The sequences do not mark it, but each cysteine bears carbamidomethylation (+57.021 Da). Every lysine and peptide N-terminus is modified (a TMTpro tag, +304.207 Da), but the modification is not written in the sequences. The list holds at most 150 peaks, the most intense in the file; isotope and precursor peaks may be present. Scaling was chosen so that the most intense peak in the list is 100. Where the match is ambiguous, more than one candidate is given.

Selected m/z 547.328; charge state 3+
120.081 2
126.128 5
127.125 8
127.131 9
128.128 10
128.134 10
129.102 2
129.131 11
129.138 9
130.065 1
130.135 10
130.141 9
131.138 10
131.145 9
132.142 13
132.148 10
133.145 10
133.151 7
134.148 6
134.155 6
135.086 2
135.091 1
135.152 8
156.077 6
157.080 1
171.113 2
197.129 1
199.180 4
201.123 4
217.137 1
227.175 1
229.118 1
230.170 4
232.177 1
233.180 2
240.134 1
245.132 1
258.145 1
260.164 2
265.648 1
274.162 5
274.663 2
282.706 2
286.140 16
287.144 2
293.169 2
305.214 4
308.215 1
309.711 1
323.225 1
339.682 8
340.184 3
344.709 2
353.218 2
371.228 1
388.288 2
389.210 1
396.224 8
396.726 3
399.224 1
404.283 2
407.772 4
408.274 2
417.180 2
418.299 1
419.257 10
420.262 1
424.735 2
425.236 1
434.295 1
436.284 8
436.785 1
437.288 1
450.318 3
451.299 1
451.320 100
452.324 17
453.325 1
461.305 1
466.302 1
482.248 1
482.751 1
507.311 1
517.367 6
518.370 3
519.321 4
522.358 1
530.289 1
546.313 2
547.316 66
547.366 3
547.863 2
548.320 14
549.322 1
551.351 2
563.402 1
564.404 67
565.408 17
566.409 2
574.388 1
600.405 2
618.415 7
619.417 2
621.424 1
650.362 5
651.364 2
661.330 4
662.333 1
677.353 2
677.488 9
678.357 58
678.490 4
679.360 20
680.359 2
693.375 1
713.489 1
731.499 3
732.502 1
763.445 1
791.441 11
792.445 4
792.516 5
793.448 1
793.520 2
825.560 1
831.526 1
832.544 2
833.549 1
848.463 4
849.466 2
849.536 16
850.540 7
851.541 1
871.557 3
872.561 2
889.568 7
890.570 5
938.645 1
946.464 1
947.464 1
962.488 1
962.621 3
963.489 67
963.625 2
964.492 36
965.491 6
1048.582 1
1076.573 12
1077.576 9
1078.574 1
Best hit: NQMLGDLIK [secure, 99%]
Theoretical neutral mass: 1638.9624 Da | Share of listed intensity explained: 75% | Backbone bonds with an ion: 7 of 8 | Measured neutral mass: 1638.962 Da | Specificity: one end was not made by the enzyme
Identified fragments: 451.320 -> y1, 564.404 -> y2, 282.706 -> y2 2+, 677.488 -> y3, 792.516 -> y4, 849.536 -> y5, 962.621 -> y6, 419.257 -> b1, 678.357 -> b3, 791.441 -> b4, 848.463 -> b5, 963.489 -> b6, 1076.573 -> b7, 434.295 -> y1-NH3, 831.526 -> y5-H2O, 530.289 -> b2-NH3, 661.330 -> b3-NH3, 946.464 -> b6-NH3, 519.321 -> a2, 650.362 -> a3, 763.445 -> a4, 1048.582 -> a7, 171.113 -> int. LG, 199.180 -> int. LI-CO, 201.123 -> int. DL-CO, 217.137 -> int. ML-CO, 227.175 -> int. LI, 229.118 -> int. DL, 245.132 -> int. ML, 286.140 -> int. LGD, 399.224 -> int. LGDL, 417.180 -> int. MLGD, 305.214 -> intact tag, 126.128 -> tag reporter, 127.125 -> tag reporter, 127.131 -> tag reporter, 128.128 -> tag reporter, 128.134 -> tag reporter, 129.131 -> tag reporter, 129.138 -> tag reporter, 130.135 -> tag reporter, 130.141 -> tag reporter, 131.138 -> tag reporter, 131.145 -> tag reporter, 132.142 -> tag reporter, 132.148 -> tag reporter, 133.145 -> tag reporter, 133.151 -> tag reporter, 134.148 -> tag reporter, 134.155 -> tag reporter, 135.152 -> tag reporter, 287.144 -> int. LGD M+1, 420.262 -> b1 M+1, 452.324 -> y1 M+1, 453.325 -> y1 M+2, 565.408 -> y2 M+1, 566.409 -> y2 M+2, 651.364 -> a3 M+1, 662.333 -> b3-NH3 M+1, 678.490 -> y3 M+1, 679.360 -> b3 M+1, 680.359 -> b3 M+2, 792.445 -> b4 M+1, 793.448 -> b4 M+2, 793.520 -> y4 M+1, 849.466 -> b5 M+1, 850.540 -> y5 M+1, 851.541 -> y5 M+2, 947.464 -> b6-NH3 M+1, 963.625 -> y6 M+1, 964.492 -> b6 M+1, 965.491 -> b6 M+2, 1077.576 -> b7 M+1, 1078.574 -> b7 M+2

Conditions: In terms of species, the sample is from Mus musculus. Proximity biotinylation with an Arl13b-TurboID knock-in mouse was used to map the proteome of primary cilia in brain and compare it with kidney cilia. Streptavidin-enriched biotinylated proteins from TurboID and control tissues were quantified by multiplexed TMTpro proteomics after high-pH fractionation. Experimental condition: extract: streptavidin-enriched biotinylated proteins; fraction: fraction 9. Enzyme: trypsin. Fragmentation = HCD.